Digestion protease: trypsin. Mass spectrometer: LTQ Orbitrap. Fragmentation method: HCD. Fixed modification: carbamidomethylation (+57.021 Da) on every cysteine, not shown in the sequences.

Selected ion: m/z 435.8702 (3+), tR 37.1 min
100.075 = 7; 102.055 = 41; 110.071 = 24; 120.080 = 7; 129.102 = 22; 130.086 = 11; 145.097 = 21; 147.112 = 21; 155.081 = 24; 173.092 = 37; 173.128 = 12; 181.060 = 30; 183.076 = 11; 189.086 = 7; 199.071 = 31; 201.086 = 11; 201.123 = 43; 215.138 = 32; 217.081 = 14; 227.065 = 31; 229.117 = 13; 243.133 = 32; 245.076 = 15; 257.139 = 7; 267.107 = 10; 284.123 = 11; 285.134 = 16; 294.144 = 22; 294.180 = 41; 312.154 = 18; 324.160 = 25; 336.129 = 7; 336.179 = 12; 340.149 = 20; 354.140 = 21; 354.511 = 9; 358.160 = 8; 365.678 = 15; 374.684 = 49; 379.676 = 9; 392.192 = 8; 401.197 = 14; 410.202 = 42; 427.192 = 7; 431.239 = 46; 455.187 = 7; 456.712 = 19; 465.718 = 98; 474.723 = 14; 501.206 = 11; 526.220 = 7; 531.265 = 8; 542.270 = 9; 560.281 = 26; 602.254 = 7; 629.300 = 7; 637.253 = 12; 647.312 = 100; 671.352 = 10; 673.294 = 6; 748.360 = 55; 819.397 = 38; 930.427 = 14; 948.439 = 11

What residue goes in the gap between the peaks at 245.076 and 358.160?
Spacing 113.084 -> leucine or isoleucine (L/I), residue mass 113.084.

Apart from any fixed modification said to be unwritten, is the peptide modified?
No, none.

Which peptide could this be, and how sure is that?
- EDLEATSEHFK, probability 99%

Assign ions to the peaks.
647.312 y5; 465.718 y8-H2O 2+; 748.360 y6; 374.684 y6 2+; 431.239 y3; 201.123 internal DL-CO; 410.202 y7 2+; 102.055 a1; 294.180 y2; 819.397 y7; 173.092 internal AT; 243.133 internal LE; 215.138 internal LE-CO; 227.065 b2-H2O; 560.281 y4; 324.160 y5 2+; 155.081 internal AT-H2O; 110.071 imm(H); 129.102 y1-H2O; 147.112 y1; 145.097 internal AT-CO; 354.140 internal SEH; 340.149 b3-H2O; 285.134 internal HF; 245.076 b2; 365.678 y6-H2O 2+; 930.427 y8-H2O; 474.723 y8 2+; 217.081 a2; 401.197 y7-H2O 2+; 229.117 internal DL; 948.439 y8; 201.086 internal EA; 183.076 internal EA-H2O; 130.086 y1-NH3; 501.206 internal SEHF; 267.107 internal EH; 354.511 y9 3+; 542.270 y4-H2O; 531.265 y9 2+; 358.160 b3; 629.300 y5-H2O; 257.139 internal HF-CO; 455.187 internal TSEH; 120.080 imm(F); 336.129 internal SEH-H2O; 189.086 internal TS